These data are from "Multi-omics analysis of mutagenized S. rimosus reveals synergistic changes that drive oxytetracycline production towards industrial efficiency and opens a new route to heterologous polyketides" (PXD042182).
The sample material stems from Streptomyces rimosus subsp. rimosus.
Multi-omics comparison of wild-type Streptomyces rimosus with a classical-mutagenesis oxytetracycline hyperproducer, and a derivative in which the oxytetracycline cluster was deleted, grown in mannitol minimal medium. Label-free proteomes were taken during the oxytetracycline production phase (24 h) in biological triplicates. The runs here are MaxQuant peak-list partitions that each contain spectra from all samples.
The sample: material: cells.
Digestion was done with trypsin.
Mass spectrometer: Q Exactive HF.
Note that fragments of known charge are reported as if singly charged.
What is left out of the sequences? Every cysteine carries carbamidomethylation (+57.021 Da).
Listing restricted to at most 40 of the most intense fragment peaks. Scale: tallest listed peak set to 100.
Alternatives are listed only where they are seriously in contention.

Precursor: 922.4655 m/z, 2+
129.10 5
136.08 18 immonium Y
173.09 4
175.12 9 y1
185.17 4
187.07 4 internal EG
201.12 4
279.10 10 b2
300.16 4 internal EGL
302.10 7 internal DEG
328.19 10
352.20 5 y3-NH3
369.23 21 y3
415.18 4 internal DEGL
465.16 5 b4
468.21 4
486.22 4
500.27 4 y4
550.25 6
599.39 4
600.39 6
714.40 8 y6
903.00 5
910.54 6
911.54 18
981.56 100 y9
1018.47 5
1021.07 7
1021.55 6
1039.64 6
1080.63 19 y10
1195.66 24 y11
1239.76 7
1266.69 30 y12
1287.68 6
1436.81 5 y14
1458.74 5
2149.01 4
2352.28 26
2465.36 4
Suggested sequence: YDEGLADVPGITLMPPR
Confidence: 99%
Runners-up: -
Modified residues: none; Formula: C82H130N20O26S; Calculated monoisotopic mass: 1842.9186 Da; Precursor error: -1.2 ppm; Share of listed intensity explained: 64%; Cleavages seen: 11 of 16; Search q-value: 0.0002; From protein: dTDP-3-amino-3,6-dideoxy-alpha-D-galactopyranose transaminase (fdtB1, A0ABY3YU53); Position in protein: 251-267